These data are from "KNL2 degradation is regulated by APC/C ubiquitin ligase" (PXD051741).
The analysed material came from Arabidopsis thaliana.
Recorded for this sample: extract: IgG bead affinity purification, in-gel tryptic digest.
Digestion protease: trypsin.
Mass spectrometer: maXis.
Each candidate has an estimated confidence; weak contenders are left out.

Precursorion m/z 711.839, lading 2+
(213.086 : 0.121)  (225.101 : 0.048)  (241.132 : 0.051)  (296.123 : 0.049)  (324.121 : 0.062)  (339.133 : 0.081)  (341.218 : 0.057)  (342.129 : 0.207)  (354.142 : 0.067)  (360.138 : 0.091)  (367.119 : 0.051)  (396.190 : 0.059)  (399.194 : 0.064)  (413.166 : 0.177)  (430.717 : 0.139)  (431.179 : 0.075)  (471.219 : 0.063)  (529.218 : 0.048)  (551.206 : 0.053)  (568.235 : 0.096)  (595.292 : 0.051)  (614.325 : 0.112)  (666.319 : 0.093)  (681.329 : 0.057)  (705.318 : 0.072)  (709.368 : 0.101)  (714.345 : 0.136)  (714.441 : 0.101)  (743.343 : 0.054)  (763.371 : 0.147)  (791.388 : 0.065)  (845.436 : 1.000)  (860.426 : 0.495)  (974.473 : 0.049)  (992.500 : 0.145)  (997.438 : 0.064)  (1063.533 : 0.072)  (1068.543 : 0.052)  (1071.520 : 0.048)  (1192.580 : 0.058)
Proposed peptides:
  ETEAFPNSTEGLK - 0.90
Modified residues: none; Formula: C61H95N15O24; Theoretical neutral mass: 1421.6674 Da; Share of listed intensity explained: 42%; Order not shown by the fragments: E1-T2, P6-K13
Fragment assignments: 845.436 -> y8 | 992.500 -> y9 | 1063.533 -> y10 | 1192.580 -> y11 | 360.138 -> b3 | 431.179 -> b4 | 213.086 -> b2-H2O | 342.129 -> b3-H2O | 413.166 -> b4-H2O